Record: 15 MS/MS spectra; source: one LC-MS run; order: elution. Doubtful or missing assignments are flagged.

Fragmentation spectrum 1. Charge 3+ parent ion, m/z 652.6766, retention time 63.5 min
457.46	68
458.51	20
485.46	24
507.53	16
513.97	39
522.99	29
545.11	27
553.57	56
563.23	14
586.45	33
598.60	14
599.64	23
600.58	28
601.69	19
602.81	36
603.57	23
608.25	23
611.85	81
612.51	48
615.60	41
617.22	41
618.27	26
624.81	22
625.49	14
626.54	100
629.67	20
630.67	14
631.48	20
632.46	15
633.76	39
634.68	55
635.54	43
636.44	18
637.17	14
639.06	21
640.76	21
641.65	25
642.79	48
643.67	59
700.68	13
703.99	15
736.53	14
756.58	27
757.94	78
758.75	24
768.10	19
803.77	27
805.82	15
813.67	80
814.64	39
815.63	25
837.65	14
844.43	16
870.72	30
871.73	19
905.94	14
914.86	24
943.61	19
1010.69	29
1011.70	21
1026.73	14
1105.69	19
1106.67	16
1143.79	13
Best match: VRGEESE[Carbamidomethyl]VTVGGLEPGRK
Confidence: 0.35
Could also be: VRGEE[Carbamidomethyl]SEVTVGGLEPGRK (prob. 0.35); another sequence or form (prob. 0.30)
Localization is not certain.
Precursor neutral mass: 1955.008 Da
Identified fragments, taking the likeliest candidate: 813.67 is y8, 757.94 is y14²⁺, 457.46 is y4, 814.64 is y8 iso1, 586.45 is y5, 522.99 is b9²⁺, 756.58 is y7, 629.67 is b12²⁺, 458.51 is y4 iso1, 943.61 is b8, 507.53 is y10²⁺, 844.43 is b7, 905.94 is b17²⁺, 1143.79 is b10

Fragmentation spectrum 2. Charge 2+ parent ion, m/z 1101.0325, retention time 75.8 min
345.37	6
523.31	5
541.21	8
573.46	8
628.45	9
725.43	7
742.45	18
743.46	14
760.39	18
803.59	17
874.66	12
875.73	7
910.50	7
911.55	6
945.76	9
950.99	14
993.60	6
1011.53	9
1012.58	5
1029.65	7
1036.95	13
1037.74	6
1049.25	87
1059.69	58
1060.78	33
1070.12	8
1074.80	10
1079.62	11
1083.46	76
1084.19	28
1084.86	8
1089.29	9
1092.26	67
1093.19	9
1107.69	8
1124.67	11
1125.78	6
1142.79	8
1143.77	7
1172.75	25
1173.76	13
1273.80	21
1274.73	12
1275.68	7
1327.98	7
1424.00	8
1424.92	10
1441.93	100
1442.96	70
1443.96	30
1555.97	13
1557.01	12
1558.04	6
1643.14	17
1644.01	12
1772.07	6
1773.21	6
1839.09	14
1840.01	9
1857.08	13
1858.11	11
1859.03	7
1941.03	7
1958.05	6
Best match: ED[Carbamidomethyl]KESNPATINAATELDTPK
Confidence: 0.25
Could also be: [Carbamidomethyl]-EDKESNPATINAATELDTPK (prob. 0.20); EDKE[Carbamidomethyl]SNPATINAATELDTPK (prob. 0.10); E[Carbamidomethyl]DKESNPATINAATELDTPK (prob. 0.10); another sequence or form (prob. 0.35)
Localization is not certain.
Precursor neutral mass: 2200.050 Da
Identified fragments, taking the likeliest candidate: 1441.93 is y14, 1442.96 is y14 iso1, 1092.26 is precursor-H2O²⁺, 1059.69 is y10, 1060.78 is y10 iso1, 1172.75 is y11, 1273.80 is y12, 742.45 is b6-H2O, 760.39 is b6, 803.59 is y7, 1643.14 is y16, 1839.09 is b17-H2O, 1555.97 is y15, 1173.76 is y11 iso1, 1857.08 is b17, 1036.95 is y19²⁺, 1274.73 is y12 iso1, 1557.01 is y15 iso1, 1644.01 is y16 iso1, 874.66 is y8, 1124.67 is b10-H2O, 1858.11 is b17 iso1, 1424.92 is y14-NH3, 1011.53 is b9-H2O, 945.76 is y9, 628.45 is b5-H2O, 1142.79 is b10, 1424.00 is y14-H2O, 573.46 is y5, 1941.03 is b18-NH3, 1029.65 is b9, 1143.77 is b10 iso1, 875.73 is y8 iso1, 910.50 is b8-H2O, 1773.21 is y17 iso1, 345.37 is y3, 1958.05 is b18, 1772.07 is y17

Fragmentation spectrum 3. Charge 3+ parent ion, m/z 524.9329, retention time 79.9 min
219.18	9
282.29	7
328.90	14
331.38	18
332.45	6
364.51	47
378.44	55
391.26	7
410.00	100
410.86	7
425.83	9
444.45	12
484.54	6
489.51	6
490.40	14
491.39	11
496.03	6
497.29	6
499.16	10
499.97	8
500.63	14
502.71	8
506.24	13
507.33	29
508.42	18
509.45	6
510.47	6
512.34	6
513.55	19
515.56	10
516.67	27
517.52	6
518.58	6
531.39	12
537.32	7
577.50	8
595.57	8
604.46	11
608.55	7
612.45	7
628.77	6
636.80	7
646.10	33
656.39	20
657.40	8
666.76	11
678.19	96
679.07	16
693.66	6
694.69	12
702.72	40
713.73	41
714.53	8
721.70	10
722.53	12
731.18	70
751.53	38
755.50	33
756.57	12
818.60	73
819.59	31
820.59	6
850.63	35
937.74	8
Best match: FAD[Carbamidomethyl]QHVPGSPFSVK
Confidence: 0.45
Could also be: FADQH[Carbamidomethyl]VPGSPFSVK (prob. 0.30); another sequence or form (prob. 0.25)
Localization is not certain.
Precursor neutral mass: 1571.777 Da
Identified fragments, taking the likeliest candidate: 410.00 is y8²⁺, 678.19 is y12²⁺, 818.60 is y8, 378.44 is b6²⁺, 713.73 is y13²⁺, 755.50 is b6, 819.59 is y8 iso1, 656.39 is b5, 328.90 is b5²⁺, 756.57 is b6 iso1, 721.70 is y7, 499.16 is b9²⁺, 219.18 is b2, 577.50 is y5, 657.40 is b5 iso1, 391.26 is b3

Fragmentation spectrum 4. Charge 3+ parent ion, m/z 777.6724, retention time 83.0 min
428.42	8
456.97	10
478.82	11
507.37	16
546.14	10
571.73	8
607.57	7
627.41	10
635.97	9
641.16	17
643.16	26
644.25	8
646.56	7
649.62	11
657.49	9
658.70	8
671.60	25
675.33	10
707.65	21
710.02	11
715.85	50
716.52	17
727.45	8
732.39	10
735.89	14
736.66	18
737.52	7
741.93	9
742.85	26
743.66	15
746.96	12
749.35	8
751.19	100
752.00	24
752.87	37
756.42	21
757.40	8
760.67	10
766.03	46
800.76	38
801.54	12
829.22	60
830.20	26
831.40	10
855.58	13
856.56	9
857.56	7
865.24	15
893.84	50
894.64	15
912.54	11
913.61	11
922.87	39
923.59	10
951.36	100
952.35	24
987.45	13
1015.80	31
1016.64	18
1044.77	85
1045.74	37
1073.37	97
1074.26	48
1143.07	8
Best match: GEDEDEVSEAQETPD[Carbamidomethyl]HAIFR
Confidence: 0.30
Could also be: GEDEDEVSEAQE[Carbamidomethyl]TPDHAIFR (prob. 0.25); GEDEDEVSEAQETPDH[Carbamidomethyl]AIFR (prob. 0.10); another sequence or form (prob. 0.35)
Localization is not certain.
Precursor neutral mass: 2329.995 Da
Identified fragments, taking the likeliest candidate: 951.36 is y16²⁺, 1073.37 is y18²⁺, 829.22 is y14²⁺, 893.84 is y15²⁺, 715.85 is y18³⁺, 1015.80 is y17²⁺, 507.37 is y8²⁺, 735.89 is y12²⁺, 913.61 is b16²⁺, 912.54 is y7, 675.33 is b6, 456.97 is y7²⁺, 546.14 is b5, 635.97 is y10²⁺

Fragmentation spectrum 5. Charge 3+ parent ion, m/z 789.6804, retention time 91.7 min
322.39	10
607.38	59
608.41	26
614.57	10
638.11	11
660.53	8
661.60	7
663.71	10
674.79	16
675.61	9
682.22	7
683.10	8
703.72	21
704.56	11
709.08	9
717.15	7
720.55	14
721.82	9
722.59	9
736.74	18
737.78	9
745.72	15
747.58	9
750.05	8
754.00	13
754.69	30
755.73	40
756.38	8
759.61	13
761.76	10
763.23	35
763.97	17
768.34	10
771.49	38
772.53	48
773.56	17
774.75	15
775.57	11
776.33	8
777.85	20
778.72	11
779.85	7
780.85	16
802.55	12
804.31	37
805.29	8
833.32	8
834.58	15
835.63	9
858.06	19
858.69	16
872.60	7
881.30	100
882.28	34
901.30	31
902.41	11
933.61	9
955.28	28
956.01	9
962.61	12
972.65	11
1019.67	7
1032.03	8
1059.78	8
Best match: [Carbamidomethyl]-C[Carbamidomethyl]AAGATNVC[Carbamidomethyl]GPGTC[Carbamidomethyl]VNLPDGYR
Confidence: 0.35
Could also be: another sequence or form (prob. 0.65)
Precursor neutral mass: 2366.019 Da
Identified fragments: 881.30 is b17²⁺, 607.38 is y5, 608.41 is y5 iso1, 703.72 is y13²⁺, 834.58 is y7, 720.55 is y6, 802.55 is b8, 962.61 is b9, 638.11 is b13²⁺, 709.08 is b14-H2O²⁺, 835.63 is y7 iso1, 933.61 is y8, 833.32 is y15²⁺, 1019.67 is b10

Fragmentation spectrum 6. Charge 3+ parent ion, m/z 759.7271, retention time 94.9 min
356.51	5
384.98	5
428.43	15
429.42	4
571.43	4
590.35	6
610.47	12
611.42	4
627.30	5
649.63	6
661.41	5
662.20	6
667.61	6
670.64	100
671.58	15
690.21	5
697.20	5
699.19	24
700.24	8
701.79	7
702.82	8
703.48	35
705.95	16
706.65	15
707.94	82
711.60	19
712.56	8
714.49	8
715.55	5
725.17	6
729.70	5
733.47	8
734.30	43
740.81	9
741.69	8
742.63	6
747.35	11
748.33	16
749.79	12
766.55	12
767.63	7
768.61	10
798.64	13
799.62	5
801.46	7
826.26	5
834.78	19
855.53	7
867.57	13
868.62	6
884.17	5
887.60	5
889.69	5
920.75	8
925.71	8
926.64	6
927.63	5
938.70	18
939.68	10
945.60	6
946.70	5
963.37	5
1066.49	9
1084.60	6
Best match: VGPVSAVGVTAPE[Carbamidomethyl]EESPDAPLAK
Confidence: 0.35
Could also be: VGPVSAVGVTAPEE[Carbamidomethyl]ESPDAPLAK (prob. 0.20); VGPVSAVGVTAPEEESPD[Carbamidomethyl]APLAK (prob. 0.10); VGPVSAVGVTAPEEE[Carbamidomethyl]SPDAPLAK (prob. 0.05); another sequence or form (prob. 0.30)
Localization is not certain.
Precursor neutral mass: 2276.159 Da
Identified fragments, taking the likeliest candidate: 670.64 is y12²⁺, 834.78 is y16²⁺, 711.60 is y7, 938.70 is b11, 705.95 is y13²⁺, 428.43 is y4, 798.64 is y8, 867.57 is b10, 610.47 is b7, 766.55 is b9, 939.68 is b11 iso1, 740.81 is b15²⁺, 1066.49 is b22²⁺, 712.56 is y7 iso1, 925.71 is b19²⁺, 767.63 is b9 iso1, 868.62 is b10 iso1, 799.62 is y8 iso1, 884.17 is y17²⁺, 429.42 is y4 iso1

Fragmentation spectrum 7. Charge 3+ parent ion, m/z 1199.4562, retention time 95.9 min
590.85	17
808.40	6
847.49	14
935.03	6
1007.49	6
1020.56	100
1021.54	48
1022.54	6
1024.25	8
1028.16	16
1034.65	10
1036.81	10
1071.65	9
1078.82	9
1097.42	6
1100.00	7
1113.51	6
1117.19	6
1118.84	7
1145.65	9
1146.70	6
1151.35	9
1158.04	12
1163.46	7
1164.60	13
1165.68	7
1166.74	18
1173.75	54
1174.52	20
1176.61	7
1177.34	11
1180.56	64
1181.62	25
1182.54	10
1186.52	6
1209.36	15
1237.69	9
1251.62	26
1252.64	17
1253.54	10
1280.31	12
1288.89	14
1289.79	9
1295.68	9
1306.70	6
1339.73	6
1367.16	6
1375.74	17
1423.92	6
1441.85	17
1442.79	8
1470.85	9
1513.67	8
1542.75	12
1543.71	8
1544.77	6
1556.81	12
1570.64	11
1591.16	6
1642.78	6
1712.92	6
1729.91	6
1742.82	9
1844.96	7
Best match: no reliable match
Precursor neutral mass: 3595.347 Da

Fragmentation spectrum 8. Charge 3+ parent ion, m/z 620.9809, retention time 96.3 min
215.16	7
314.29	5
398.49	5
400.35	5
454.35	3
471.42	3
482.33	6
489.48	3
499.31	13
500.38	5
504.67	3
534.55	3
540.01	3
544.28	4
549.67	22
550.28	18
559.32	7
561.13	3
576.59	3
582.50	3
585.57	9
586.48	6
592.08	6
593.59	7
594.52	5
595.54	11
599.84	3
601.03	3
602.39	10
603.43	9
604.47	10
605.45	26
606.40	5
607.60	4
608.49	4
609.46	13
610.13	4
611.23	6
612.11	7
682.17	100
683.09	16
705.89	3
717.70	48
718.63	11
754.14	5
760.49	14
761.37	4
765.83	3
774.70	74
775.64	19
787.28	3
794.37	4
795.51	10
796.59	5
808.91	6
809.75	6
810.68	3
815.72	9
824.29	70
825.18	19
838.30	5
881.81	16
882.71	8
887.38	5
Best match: VDVNAPD[Carbamidomethyl]VQAPDWHLK
Confidence: 0.25
Could also be: VDVNAPDVQAPDWH[Carbamidomethyl]LK (prob. 0.10); another sequence or form (prob. 0.65)
Localization is not certain.
Precursor neutral mass: 1859.921 Da
Identified fragments, taking the likeliest candidate: 682.17 is y11²⁺, 774.70 is y13²⁺, 824.29 is y14²⁺, 717.70 is y12²⁺, 549.67 is y14³⁺, 881.81 is y15²⁺, 499.31 is b5, 795.51 is y6, 215.16 is b2, 314.29 is b3, 796.59 is y6 iso1, 500.38 is b5 iso1

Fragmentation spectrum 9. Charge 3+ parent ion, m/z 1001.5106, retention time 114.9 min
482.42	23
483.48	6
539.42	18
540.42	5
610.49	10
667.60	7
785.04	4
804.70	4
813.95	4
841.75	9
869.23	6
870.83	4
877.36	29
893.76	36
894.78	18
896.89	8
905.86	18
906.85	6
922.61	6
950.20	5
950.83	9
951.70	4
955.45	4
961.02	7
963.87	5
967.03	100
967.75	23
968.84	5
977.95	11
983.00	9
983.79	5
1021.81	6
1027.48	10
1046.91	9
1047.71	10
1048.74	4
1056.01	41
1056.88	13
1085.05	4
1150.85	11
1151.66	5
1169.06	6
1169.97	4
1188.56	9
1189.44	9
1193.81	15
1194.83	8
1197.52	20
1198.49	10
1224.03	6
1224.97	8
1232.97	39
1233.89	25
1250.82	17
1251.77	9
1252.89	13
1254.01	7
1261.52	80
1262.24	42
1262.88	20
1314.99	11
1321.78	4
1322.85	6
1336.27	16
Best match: FGGEHVPNSPFQVTALAGD[Carbamidomethyl]QPSVQPPLR
Confidence: 0.40
Could also be: another sequence or form (prob. 0.60)
Precursor neutral mass: 3001.510 Da
Identified fragments: 1261.52 is b24²⁺, 893.76 is y8, 877.36 is b17²⁺, 482.42 is y4, 1197.52 is b23²⁺, 894.78 is y8 iso1, 905.86 is b18²⁺, 1250.82 is y11, 1193.81 is y10, 610.49 is y5, 1251.77 is y11 iso1, 841.75 is b16²⁺, 1194.83 is y10 iso1, 483.48 is y4 iso1, 1021.81 is y9, 1321.78 is y12, 785.04 is b15²⁺

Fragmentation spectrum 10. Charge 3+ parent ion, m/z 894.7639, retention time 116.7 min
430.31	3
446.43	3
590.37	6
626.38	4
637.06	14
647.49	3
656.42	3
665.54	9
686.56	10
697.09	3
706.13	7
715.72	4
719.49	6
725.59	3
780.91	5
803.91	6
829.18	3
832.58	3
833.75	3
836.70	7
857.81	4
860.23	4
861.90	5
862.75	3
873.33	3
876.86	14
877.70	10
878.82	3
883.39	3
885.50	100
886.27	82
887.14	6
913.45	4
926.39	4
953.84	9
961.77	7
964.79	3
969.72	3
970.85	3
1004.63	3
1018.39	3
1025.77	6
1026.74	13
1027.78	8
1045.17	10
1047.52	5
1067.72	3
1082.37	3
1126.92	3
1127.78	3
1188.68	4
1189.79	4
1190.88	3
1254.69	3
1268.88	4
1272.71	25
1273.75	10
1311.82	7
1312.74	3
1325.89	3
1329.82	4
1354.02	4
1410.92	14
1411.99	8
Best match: [Carbamidomethyl]-LEGDLTGPSVGVEVPDVELEC[Carbamidomethyl]PDAK
Confidence: 0.15
Could also be: LEGD[Carbamidomethyl]LTGPSVGVEVPDVELEC[Carbamidomethyl]PDAK (prob. 0.10); LE[Carbamidomethyl]GDLTGPSVGVEVPDVELEC[Carbamidomethyl]PDAK (prob. 0.05); LEGDLTGPSVGVE[Carbamidomethyl]VPDVELEC[Carbamidomethyl]PDAK (prob. 0.05); another sequence or form (prob. 0.65)
Localization is not certain.
Precursor neutral mass: 2681.270 Da
Identified fragments, taking the likeliest candidate: 1272.71 is y11, 637.06 is y11²⁺, 1410.92 is b14, 1026.74 is b10, 1273.75 is y11 iso1, 686.56 is b6, 1027.78 is b10 iso1, 1411.99 is b14 iso1, 1311.82 is b13, 706.13 is b14²⁺, 590.37 is y5, 719.49 is y6, 1268.88 is b24²⁺, 1312.74 is b13 iso1, 829.18 is y15²⁺, 832.58 is y7, 970.85 is y18²⁺, 430.31 is y4, 725.59 is b7-H2O, 1254.69 is y11-H2O

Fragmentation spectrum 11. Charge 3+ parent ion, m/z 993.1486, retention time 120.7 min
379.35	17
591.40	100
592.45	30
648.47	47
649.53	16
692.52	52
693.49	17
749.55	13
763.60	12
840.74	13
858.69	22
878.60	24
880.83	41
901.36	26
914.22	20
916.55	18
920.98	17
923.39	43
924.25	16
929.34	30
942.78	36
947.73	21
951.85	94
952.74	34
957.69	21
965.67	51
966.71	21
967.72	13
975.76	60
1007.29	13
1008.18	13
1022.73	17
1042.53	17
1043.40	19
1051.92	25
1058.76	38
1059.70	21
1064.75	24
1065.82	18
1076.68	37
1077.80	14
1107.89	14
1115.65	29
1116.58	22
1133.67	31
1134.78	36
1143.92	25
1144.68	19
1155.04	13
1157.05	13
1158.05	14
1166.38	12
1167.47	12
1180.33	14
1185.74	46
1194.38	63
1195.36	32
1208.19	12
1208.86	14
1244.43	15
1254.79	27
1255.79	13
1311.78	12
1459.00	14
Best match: TISATATTEAEPE[Carbamidomethyl]VDNLLVSDATPDGFR
Confidence: 0.15
Could also be: TISATATTEAEPEVD[Carbamidomethyl]NLLVSDATPDGFR (prob. 0.10); TISATATTEAE[Carbamidomethyl]PEVDNLLVSDATPDGFR (prob. 0.10); another sequence or form (prob. 0.65)
Localization is not certain.
Precursor neutral mass: 2976.424 Da
Identified fragments, taking the likeliest candidate: 591.40 is y5, 951.85 is y17²⁺, 1194.38 is b23²⁺, 692.52 is y6, 965.67 is y9, 1076.68 is b11, 1134.78 is b22-H2O²⁺, 592.45 is y5 iso1, 901.36 is b17²⁺, 1051.92 is y19²⁺, 1143.92 is b22²⁺, 878.60 is y8, 1064.75 is y10, 947.73 is b10, 957.69 is b18²⁺, 966.71 is y9 iso1, 1065.82 is y10 iso1, 379.35 is y3, 693.49 is y6 iso1, 1077.80 is b11 iso1, 1459.00 is b14, 1007.29 is b19²⁺ or y18-H2O²⁺, 763.60 is y7, 1208.19 is y22-H2O²⁺

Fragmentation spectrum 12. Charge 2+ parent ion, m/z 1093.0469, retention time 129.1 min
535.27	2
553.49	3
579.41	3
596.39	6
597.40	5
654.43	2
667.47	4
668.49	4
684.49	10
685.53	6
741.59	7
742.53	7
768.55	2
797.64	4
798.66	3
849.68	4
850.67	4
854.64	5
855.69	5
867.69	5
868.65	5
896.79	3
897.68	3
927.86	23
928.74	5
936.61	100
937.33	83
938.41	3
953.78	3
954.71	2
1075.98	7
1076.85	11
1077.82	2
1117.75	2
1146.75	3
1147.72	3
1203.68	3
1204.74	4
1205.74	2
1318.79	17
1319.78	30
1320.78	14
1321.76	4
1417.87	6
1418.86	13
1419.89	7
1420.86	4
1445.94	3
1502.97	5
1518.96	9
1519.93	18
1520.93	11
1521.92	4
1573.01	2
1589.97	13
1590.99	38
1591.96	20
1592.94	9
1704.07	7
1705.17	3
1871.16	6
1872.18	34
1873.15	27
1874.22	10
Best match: WQPAIATVDSYVISYTGE[Carbamidomethyl]K
Confidence: 0.55
Could also be: WQPAIATVD[Carbamidomethyl]SYVISYTGEK (prob. 0.15); another sequence or form (prob. 0.30)
Localization is not certain.
Precursor neutral mass: 2184.079 Da
Identified fragments, taking the likeliest candidate: 1318.79 is y11, 1589.97 is y14, 1518.96 is y13, 741.59 is y6, 596.39 is b5, 1417.87 is y12, 1871.16 is y17, 867.69 is b8, 854.64 is y7, 850.67 is b8-NH3, 1204.74 is a11, 849.68 is b8-H2O, 667.47 is b6, 1203.68 is y10, 579.41 is b5-NH3, 953.78 is y8, 654.43 is y5, 1573.01 is y14-NH3, 768.55 is b7

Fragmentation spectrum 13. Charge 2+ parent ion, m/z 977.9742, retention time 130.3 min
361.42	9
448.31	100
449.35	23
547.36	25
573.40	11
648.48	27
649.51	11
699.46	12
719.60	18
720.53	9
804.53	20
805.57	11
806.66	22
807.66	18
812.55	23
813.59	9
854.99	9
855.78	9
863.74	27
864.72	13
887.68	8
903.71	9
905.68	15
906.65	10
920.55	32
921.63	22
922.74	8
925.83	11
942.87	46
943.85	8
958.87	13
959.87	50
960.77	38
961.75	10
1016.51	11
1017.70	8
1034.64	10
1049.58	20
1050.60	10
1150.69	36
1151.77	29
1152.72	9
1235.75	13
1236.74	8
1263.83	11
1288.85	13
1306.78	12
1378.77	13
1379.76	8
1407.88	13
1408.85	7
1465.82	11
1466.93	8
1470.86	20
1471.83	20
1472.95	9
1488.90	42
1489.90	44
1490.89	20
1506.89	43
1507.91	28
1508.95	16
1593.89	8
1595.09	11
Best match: EVIFSDITENSATVSWR via the M+1 peak
Confidence: 0.45
Could also be: EVIFSDITEN[Deamidated]SATVSWR (prob. 0.45)
Precursor neutral mass: 1953.934 Da (M+1 peak)
Identified fragments, taking the likeliest candidate: 448.31 is y3, 1489.90 is b14-NH3, 1506.89 is b14, 1488.90 is b14-H2O, 1150.69 is y10, 920.55 is y8, 1151.77 is y10 iso1, 1507.91 is b14 iso1, 648.48 is y5, 863.74 is y15²⁺, 547.36 is y4, 449.35 is y3 iso1, 921.63 is y8 iso1, 806.66 is y7, 804.53 is b7, 1490.89 is b14-NH3 iso1, 1049.58 is y9, 719.60 is y6, 905.68 is b8, 1378.77 is y12, 1235.75 is b11, 1407.88 is b13, 1306.78 is b12, 649.51 is y5 iso1, 805.57 is b7 iso1, 1465.82 is y13, 1263.83 is y11, 1016.51 is b9-H2O, 906.65 is b8 iso1, 1034.64 is b9, 1050.60 is y9 iso1, 361.42 is y2, 720.53 is y6 iso1, 1466.93 is y13 iso1, 1593.89 is b15, 1017.70 is b9-H2O iso1, 887.68 is b8-H2O, 1236.74 is b11 iso1, 1408.85 is b13 iso1

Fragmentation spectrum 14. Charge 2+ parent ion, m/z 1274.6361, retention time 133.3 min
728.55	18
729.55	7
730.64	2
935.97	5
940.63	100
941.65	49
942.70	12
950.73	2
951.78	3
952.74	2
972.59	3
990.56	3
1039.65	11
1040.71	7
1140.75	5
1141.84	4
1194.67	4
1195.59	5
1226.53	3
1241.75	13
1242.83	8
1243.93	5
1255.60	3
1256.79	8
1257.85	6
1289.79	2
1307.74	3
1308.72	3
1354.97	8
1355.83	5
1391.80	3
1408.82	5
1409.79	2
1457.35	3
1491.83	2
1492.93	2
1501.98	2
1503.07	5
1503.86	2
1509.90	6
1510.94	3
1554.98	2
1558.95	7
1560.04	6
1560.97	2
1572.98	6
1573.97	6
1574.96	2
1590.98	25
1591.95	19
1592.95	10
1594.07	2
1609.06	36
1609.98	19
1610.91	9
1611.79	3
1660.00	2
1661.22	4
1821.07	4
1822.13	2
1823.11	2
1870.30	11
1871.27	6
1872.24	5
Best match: unidentified
Precursor neutral mass: 2547.258 Da

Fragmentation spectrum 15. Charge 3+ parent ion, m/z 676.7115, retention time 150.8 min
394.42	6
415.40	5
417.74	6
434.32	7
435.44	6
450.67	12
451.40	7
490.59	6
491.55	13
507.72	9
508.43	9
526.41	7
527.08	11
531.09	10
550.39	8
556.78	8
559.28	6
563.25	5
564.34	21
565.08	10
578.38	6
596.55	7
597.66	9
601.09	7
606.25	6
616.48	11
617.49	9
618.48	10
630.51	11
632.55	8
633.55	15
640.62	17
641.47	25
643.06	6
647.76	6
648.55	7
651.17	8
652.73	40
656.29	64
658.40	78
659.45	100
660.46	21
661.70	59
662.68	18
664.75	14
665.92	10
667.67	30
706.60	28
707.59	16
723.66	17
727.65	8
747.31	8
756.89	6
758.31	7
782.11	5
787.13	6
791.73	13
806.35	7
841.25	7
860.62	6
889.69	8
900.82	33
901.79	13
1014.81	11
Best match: not identified
Precursor neutral mass: 2027.113 Da

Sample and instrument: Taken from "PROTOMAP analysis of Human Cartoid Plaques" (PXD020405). The sample was prepared from Homo sapiens. The study compares the proteome of ruptured (ulcerated) regions of human carotid atherosclerotic plaques with stable plaque tissue from the same specimens, using the PROTOMAP approach. Sample details: material: carotid atherosclerotic plaque tissue; clinical group: carotid atherosclerosis; method: SDS-PAGE in-gel tryptic digest, label-free LC-MS/MS; fraction: gel band 1. Protease used: trypsin. Fragmented by CID. MS2 resolution: low (0.5 m/z tolerance).